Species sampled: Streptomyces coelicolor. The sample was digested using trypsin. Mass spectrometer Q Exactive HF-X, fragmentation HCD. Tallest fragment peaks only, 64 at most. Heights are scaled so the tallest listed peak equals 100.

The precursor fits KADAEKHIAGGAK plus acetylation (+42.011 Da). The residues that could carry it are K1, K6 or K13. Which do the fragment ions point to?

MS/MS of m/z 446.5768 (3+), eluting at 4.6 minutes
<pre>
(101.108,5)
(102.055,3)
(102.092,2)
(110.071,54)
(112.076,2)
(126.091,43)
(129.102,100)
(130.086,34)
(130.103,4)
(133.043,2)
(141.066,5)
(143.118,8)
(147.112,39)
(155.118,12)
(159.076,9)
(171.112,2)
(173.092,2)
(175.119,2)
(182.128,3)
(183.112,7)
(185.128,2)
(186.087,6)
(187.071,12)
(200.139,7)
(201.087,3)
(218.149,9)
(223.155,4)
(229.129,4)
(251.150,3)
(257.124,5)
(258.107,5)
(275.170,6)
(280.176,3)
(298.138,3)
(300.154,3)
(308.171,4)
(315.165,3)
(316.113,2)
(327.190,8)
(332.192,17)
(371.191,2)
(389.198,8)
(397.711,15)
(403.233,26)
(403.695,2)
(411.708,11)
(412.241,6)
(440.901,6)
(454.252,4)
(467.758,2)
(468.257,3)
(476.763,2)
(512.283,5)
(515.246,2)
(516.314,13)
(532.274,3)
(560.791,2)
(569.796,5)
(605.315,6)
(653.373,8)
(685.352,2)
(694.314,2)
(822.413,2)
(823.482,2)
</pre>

site: K6 | peptide: KADAEK[Acetyl]HIAGGAK. K6 fits b(2) at 200.139, y(8)^2 at 412.241 and y(12)^2 at 605.315; the alternative, K1, fails to. K6 fits y(1) at 147.112, y(4) at 332.192 and y(5) at 403.233; the alternative, K13, fails to.

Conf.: 0.99
Assigned peaks:
* 101.108 = a(1)
* 102.055 = immonium E
* 110.071 = immonium H
* 126.091 = immonium K(ac)-17
* 129.102 = y(1)-18
* 130.086 = y(1)-17
* 143.118 = immonium K(ac)
* 147.112 = y(1)
* 159.076 = internal-AD-28
* 173.092 = internal-AE-28
* 182.128 = b(2)-18
* 183.112 = b(2)-17
* 185.128 = internal-IA
* 186.087 = internal-AGG
* 187.071 = internal-AD
* 200.139 = b(2)
* 201.087 = internal-AE
* 218.149 = y(2)
* 223.155 = internal-HI-28
* 251.150 = internal-HI
* 257.124 = internal-AGGA
* 258.107 = internal-ADA
* 275.170 = y(3)
* 280.176 = internal-K[Acetyl]H-28
* 298.138 = b(3)-17
* 300.154 = internal-EK[Acetyl]
* 308.171 = internal-K[Acetyl]H
* 315.165 = b(3)
* 316.113 = internal-DAE
* 327.190 = y(7)^2
* 332.192 = y(4)
* 371.191 = internal-AEK[Acetyl]
* 403.233 = y(5)
* 411.708 = b(7)^2
* 412.241 = y(8)^2
* 440.901 = p-17^3
* 467.758 = y(9)-18^2
* 468.257 = y(9)-18^2+i
* 476.763 = y(9)^2
* 512.283 = y(10)^2
* 515.246 = b(5)
* 516.314 = y(6)
* 532.274 = b(10)^2
* 560.791 = b(11)^2
* 569.796 = y(11)^2
* 605.315 = y(12)^2
* 653.373 = y(7)
* 685.352 = b(6)
* 822.413 = b(7)
* 823.482 = y(8)